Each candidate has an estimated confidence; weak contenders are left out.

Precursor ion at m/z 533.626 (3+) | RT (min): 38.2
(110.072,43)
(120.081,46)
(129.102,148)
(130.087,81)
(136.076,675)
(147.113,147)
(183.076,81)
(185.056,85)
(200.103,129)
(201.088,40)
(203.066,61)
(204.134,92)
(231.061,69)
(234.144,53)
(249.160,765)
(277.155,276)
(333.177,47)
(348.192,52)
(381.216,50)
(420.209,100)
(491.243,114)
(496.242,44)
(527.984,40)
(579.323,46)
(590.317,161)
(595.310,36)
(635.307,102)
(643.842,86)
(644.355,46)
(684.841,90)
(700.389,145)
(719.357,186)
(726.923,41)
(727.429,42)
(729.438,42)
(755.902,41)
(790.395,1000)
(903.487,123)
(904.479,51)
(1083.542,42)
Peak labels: 129.102: y1-H2O+; 130.087: y1-NH3+; 147.113: y1+; 183.076: b2-NH3+; 200.103: b2+; 204.134: y2+; 579.323: y11++; 643.842: y12++; 700.389: y13++; 755.902: y14-NH3++; 1083.542: b10+
Rank 1: AQLENASRVNAQIGK [confident]
Modified residues: none; Matched intensity: 19%; Bond coverage: 6 of 14; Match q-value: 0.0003; From protein: Erythrocyte membrane protein band 4.1 like 4b (Epb41l4b, A2ALK6)
Apparently also in the isolation window: YLAEVASGEK/2 at m/z 533.78, with 277.155: b2+; 333.177: y3+; 348.192: b3+; 420.209: y4+; 491.243: y5+; 590.317: y6+; 719.357: y7+; 790.395: y8+

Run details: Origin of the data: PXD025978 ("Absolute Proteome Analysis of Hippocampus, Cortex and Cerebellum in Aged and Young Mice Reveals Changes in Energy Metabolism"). Organism(s): Mus musculus. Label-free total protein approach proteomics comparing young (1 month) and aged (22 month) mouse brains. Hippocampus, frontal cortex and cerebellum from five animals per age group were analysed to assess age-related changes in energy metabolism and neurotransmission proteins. Sample conditions: strain: C57BL/10J; extract: SDS lysate, MED FASP LysC and trypsin digest. The digestion used trypsin. Fragmentation: HCD; instrument: Q Exactive HF.